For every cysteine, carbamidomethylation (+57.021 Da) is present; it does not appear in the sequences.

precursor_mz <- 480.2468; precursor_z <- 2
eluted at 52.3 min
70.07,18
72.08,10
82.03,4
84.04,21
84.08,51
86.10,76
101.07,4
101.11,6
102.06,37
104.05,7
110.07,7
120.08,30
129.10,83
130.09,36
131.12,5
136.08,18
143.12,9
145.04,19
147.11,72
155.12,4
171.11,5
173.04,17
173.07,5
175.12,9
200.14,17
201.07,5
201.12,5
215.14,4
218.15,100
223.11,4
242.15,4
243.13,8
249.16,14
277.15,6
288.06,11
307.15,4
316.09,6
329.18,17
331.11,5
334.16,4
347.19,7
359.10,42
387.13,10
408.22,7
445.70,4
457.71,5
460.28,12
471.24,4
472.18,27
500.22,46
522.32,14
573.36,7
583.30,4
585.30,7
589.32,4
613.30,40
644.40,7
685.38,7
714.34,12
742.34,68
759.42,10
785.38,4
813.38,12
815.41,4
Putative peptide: not identified

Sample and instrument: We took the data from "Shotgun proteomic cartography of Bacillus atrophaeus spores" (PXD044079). The origin of the sample is Bacillus atrophaeus ATCC 9372. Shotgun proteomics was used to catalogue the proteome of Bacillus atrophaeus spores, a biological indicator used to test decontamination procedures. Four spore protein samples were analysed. Sample details: strain: ATCC 9372; material: spores; extract: SDS-PAGE single band, trypsin digest. The sample was digested using trypsin. Mass spectrometer used: Q Exactive HF.